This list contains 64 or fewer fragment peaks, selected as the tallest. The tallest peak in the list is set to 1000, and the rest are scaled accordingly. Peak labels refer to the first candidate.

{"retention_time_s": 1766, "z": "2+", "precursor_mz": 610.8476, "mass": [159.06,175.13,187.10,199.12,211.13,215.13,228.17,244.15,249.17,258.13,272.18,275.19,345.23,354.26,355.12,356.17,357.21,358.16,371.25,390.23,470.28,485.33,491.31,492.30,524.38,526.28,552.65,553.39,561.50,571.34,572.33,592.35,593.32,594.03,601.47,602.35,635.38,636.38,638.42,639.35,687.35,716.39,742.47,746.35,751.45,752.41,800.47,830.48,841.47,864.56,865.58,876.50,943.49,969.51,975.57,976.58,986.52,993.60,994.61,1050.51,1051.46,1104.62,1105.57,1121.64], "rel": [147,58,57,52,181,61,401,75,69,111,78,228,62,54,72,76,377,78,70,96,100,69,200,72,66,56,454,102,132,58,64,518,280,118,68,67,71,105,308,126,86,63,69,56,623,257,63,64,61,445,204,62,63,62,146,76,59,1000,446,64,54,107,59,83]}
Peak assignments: y(2) +KK (275.19), y(3) +D (390.23), y(4) +T (491.31), y(5) +F (638.42), y(6) +L (751.45), y(7) +I (864.56), y(8) +E (993.60), y(9) +Q (1121.64), y(9)++ (561.50), b(2) +VQ (228.17), b(3) +E (357.21), b(4) +I (470.28), y(2)-NH3 (258.13), y(8)-H2O (975.57), y(9)-NH3 (1104.62), b(2)-NH3 (211.13), b(3) M+1 (358.16), y(4) M+1 (492.30), y(5) M+1 (639.35), y(6) M+1 (752.41), y(7) M+1 (865.58), y(8) M+1 (994.61), y(9)-NH3 M+1 (1105.57)
Putative IDs:
- VQEILFTDKK - 99%
Modified residues: none
Elemental formula: C56H93N13O17
Mass error: -0.5 ppm
Cleavages seen: 8 of 9
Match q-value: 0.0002
Precursor neutral mass: 1219.681 Da

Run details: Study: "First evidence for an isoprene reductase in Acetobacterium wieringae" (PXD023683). enzyme=trypsin. Fragment spectra were generated by HCD and measured on Orbitrap Fusion Lumos. Fragment masses are of low resolution, good to about 0.5 m/z.